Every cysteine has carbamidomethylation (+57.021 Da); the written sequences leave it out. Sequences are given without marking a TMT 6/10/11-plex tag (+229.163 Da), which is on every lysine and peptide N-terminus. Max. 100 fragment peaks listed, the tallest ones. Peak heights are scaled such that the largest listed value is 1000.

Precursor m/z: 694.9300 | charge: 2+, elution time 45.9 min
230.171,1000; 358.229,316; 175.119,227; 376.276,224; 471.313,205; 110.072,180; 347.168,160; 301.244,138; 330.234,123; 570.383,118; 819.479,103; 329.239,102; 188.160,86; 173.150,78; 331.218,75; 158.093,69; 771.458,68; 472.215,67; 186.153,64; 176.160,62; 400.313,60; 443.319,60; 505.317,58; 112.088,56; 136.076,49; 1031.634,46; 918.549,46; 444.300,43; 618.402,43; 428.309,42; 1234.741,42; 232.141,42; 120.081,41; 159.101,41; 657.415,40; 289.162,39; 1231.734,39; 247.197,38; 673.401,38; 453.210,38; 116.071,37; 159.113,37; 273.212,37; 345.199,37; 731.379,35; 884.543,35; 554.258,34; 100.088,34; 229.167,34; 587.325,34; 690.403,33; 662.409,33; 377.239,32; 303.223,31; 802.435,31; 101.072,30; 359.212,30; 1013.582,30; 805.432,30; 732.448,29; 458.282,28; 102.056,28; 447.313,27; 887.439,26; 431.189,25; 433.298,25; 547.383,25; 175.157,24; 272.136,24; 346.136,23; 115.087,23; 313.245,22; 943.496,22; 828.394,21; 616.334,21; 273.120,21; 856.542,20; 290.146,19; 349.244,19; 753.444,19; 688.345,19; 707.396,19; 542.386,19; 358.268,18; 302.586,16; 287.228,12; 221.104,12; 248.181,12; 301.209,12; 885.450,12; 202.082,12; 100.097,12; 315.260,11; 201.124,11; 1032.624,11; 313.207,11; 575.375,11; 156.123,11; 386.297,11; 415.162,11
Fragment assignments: [(101.072, "imm. Q"), (102.056, "imm. E"), (230.171, "whole tag"), (330.234, "a1"), (358.229, "b1"), (358.268, "y1-H2O"), (376.276, "y1"), (443.319, "a2"), (471.313, "b2"), (505.317, "y2"), (542.386, "a3"), (570.383, "b3"), (618.402, "y3"), (657.415, "b4"), (732.448, "y4"), (753.444, "b5-H2O"), (771.458, "b5"), (819.479, "y5"), (856.542, "a6"), (884.543, "b6"), (918.549, "y6"), (1013.582, "b7"), (1031.634, "y7")]
What it could be: {"QIVSNLEK": 0.50, "QLVSNLEK": 0.50}
The sequence fits with Ile and with Leu.
Neutral mass: 1387.845 Da

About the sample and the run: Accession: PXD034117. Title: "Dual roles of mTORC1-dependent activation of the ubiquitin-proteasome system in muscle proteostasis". Taxonomy: Mus musculus. Sample conditions: material: skeletal muscle. The protein sample was treated with trypsin for digestion. Instrument | Q Exactive HF.